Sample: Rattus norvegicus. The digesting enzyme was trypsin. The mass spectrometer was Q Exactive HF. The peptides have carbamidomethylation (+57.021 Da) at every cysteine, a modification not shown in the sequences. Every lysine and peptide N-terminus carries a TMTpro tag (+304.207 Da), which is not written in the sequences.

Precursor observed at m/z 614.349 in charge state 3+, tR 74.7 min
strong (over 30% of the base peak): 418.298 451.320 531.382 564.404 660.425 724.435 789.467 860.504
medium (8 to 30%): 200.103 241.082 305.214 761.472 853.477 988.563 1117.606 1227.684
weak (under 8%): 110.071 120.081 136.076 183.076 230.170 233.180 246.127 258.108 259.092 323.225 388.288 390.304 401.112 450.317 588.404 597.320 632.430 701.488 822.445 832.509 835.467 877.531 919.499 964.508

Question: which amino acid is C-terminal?
K, lysine.

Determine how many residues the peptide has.
It contains 10 residues.

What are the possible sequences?
LLEEAQECLK
Est. probability: 99%

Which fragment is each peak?
789.467: b4
451.320: y1
660.425: b3
860.504: b5
564.404: y2
531.382: b2
724.435: y3
418.298: b1
853.477: y4
988.563: b6
305.214: whole tag
1117.606: b7
241.082: EE-H2O internal
200.103: AQ internal
761.472: a4
258.108: QE internal
259.092: EE internal
835.467: y4-H2O
390.304: a1
632.430: a3
832.509: a5
964.508: y5-NH3